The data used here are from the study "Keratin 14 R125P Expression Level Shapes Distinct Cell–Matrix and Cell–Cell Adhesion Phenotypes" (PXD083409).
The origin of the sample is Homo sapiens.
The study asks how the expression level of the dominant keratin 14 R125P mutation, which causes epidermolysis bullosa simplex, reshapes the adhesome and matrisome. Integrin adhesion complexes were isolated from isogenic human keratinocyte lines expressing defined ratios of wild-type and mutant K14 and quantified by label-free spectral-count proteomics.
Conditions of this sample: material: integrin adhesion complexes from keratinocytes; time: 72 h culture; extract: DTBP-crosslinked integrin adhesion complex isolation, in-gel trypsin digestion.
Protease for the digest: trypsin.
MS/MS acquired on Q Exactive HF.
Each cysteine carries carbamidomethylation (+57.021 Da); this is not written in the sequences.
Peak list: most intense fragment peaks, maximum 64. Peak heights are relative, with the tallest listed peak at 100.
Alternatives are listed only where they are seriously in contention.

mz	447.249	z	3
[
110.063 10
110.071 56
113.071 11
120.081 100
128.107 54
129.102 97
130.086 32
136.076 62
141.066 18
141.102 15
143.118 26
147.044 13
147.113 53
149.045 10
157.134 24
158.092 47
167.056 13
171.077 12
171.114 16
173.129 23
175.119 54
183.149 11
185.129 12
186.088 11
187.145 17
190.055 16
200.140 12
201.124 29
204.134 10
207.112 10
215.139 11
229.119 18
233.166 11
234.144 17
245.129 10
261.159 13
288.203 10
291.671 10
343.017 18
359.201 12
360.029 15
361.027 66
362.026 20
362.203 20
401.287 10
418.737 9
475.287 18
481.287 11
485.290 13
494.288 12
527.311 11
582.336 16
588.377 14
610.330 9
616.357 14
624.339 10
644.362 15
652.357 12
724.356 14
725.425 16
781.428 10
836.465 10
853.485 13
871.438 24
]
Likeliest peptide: NATSLQHLLSGAK
Reliability: almost certain, 99%
Formula: C57H98N18O19 | Calculated monoisotopic mass: 1338.7256 Da | Explained intensity: 32% | Protein's organism: Homo sapiens | Neutral mass: 1338.725 Da | Order taken from the database: N1-A2, S4-L5, S10-A12
Fragment assignments:
  147.113 y1
  362.203 y4
  475.287 y5
  588.377 y6
  725.425 y7
  853.485 y8
  527.311 y10^2+
  186.088 b2
  129.102 y1-H2O
  130.086 y1-NH3
  200.140 y2-H2O
  201.124 y2-NH3
  836.465 y8-NH3
  418.737 y8-NH3^2+
  158.092 a2
  110.071 imm. H